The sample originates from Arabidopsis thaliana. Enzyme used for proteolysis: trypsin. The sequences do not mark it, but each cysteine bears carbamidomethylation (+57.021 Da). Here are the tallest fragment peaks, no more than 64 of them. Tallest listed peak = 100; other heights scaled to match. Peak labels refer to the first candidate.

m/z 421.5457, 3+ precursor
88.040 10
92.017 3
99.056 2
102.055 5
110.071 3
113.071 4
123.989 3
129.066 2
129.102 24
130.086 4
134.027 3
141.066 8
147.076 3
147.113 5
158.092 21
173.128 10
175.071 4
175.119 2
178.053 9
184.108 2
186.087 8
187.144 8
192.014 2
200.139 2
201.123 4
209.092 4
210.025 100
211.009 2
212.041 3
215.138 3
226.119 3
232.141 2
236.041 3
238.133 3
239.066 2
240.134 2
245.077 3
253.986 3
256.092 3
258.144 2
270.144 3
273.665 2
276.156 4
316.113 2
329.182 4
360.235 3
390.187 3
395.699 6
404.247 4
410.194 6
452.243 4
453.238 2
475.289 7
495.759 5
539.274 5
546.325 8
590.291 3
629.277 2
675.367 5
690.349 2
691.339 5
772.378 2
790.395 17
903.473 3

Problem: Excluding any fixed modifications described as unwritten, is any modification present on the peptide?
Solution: No, none to report.

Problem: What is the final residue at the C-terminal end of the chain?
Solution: Lysine (K)

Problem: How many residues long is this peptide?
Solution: A total of 12 residues.

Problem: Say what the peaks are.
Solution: {"147.113": "y1", "276.156": "y2", "404.247": "y3", "475.289": "y4", "546.325": "y5", "273.665": "y5²⁺", "675.367": "y6", "790.395": "y7", "395.699": "y7²⁺", "903.473": "y8", "452.243": "y8²⁺", "495.759": "y9²⁺", "539.274": "y10²⁺", "186.087": "b2", "129.102": "y1-H2O", "130.086": "y1-NH3", "258.144": "y2-H2O", "329.182": "y6-H2O²⁺", "772.378": "y7-H2O", "256.092": "b3-NH3", "158.092": "a2", "316.113": "int. DEA", "88.040": "imm. D", "102.055": "imm. E"}

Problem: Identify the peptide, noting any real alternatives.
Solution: NASSIDEAAKEK, probability 0.99

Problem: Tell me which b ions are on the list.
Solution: b2.

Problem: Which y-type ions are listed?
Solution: y1, y2, y3, y4, y5, y6, y7, y8, y9 and y10.

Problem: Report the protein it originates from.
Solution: Hydroxymethylglutaryl-CoA synthase (HMGS, P54873), residues 269 to 280 (not unique: other genes encoding it, 1).